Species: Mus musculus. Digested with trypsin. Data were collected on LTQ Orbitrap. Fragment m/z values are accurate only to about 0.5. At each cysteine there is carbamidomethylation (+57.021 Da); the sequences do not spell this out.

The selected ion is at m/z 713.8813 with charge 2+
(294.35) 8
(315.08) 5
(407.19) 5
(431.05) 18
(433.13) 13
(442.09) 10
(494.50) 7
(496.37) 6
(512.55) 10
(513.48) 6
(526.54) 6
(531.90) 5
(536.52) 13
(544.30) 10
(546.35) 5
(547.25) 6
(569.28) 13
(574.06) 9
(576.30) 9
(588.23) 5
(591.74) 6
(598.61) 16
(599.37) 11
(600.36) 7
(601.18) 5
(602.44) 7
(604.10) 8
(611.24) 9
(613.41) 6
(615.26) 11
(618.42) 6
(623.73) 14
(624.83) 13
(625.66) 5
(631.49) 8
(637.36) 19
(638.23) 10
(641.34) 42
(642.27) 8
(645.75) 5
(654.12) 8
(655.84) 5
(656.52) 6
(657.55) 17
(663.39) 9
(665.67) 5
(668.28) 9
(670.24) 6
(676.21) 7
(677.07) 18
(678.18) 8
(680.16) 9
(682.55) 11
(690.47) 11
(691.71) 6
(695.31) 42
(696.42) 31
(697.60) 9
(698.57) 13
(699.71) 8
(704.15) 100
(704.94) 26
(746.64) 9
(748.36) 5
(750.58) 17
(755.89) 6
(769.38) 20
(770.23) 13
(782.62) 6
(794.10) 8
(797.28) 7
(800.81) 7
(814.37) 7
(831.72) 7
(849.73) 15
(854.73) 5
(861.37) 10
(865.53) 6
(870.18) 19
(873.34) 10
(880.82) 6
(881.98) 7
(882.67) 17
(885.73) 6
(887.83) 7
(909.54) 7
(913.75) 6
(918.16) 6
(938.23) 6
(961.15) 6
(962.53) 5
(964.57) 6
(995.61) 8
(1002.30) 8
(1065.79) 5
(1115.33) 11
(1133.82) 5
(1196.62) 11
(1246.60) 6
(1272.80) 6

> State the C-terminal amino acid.
R, that is, arginine.

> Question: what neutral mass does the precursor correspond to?
It is 1425.748 Da, since (m/z − 1.00728) × 2 gives that value.

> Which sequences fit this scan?
TEMSEVLTEILR(+6), probability 99%

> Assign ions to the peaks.
637.36 [y5], 750.58 [y6], 849.73 [y7], 536.52 [y4], 1196.62 [y10], 638.23 [y5 isotope], 873.34 [b8-H2O], 663.39 [y11^2+], 294.35 [y2], 831.72 [y7-H2O], 1246.60 [b11], 1065.79 [y9], 1133.82 [b10]

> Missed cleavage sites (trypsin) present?
Zero missed sites.

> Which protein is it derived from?
Mitochondrial import inner membrane translocase subunit TIM44 (Timm44, O35857), residues 294 to 305.

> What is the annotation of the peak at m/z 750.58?
The signal at m/z 750.58 corresponds to y6, namely the last 6 residues (LTEILR), charge 1+.

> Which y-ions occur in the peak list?
y2, y4, y5, y6, y7, y9, y10 and y11.